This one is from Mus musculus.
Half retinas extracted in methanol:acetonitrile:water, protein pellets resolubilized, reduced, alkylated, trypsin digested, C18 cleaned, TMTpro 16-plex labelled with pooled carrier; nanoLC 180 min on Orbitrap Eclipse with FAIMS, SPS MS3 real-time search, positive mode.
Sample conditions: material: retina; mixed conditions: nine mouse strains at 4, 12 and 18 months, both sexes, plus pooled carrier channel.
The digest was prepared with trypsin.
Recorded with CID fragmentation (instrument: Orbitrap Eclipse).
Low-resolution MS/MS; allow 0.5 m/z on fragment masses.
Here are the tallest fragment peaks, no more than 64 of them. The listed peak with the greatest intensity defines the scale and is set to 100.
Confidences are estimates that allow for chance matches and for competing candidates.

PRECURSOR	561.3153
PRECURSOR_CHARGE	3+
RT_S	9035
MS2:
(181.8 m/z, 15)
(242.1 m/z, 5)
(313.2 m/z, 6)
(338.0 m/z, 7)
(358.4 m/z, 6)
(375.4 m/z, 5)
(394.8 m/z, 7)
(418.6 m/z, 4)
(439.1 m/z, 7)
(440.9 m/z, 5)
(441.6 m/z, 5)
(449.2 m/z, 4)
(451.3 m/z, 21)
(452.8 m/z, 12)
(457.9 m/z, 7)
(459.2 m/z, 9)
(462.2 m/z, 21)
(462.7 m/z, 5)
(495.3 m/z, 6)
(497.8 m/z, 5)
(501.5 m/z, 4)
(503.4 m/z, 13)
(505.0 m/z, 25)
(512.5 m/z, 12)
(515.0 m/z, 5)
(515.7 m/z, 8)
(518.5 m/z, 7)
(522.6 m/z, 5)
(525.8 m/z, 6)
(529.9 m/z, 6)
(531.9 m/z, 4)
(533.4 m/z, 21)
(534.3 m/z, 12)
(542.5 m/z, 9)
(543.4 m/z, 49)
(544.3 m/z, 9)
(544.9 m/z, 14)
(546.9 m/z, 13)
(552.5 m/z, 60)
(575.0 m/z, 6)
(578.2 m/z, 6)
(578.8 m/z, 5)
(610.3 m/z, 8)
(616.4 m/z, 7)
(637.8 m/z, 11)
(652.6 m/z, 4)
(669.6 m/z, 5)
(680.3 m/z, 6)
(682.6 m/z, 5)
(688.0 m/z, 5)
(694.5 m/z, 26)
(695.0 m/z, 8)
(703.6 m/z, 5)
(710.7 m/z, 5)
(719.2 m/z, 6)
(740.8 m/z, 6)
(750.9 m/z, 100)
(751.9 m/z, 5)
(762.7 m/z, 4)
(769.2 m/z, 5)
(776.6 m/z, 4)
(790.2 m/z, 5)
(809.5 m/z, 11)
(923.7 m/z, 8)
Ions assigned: 750.9 = b11 2+, 694.5 = b10 2+, 637.8 = b9 2+, 459.2 = b6 2+
Best match: (tmtpro)-LC(cam)PGGQLPFLLY (likely)
Neutral mass: 1680.924 Da